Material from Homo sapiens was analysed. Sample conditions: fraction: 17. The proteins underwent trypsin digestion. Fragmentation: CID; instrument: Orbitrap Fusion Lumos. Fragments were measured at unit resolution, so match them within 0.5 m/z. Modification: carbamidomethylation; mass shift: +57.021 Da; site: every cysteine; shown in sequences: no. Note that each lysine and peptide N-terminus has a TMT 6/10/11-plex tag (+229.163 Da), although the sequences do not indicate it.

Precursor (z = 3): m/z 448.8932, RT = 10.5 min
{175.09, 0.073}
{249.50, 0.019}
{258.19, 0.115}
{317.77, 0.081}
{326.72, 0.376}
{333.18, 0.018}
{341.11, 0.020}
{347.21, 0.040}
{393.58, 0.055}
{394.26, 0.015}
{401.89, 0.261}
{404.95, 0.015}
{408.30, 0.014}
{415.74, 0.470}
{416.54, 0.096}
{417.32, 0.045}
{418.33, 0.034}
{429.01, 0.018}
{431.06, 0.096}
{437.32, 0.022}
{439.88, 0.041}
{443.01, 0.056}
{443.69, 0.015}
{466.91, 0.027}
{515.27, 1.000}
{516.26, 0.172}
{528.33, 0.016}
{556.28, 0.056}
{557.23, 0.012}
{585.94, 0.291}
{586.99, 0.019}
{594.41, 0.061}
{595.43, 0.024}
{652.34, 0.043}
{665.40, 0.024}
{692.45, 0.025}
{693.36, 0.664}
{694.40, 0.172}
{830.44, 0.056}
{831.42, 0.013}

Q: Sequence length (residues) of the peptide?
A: The peptide has 8 residues.

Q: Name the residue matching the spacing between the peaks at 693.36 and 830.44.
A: A gap of 137.08 fits histidine (H), residue mass 137.06.

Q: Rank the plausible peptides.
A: YYHHPQDR (confident)

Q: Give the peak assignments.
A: y(1) +R at 175.09, y(4) +PQD at 515.27, y(4)++ at 258.19, y(5) +H at 652.34, y(5)++ at 326.72, b(2) +YY at 556.28, b(3) +H at 693.36, b(3)++ at 347.21, b(4) +H at 830.44, b(4)++ at 415.74, b(7)++ +PQD at 585.94, y(5)-H2O++ at 317.77, a(3) at 665.40, prec-H2O+++ at 443.01, y(4) isotope at 516.26, b(2) isotope at 557.23, b(3) isotope at 694.40, b(4) isotope at 831.42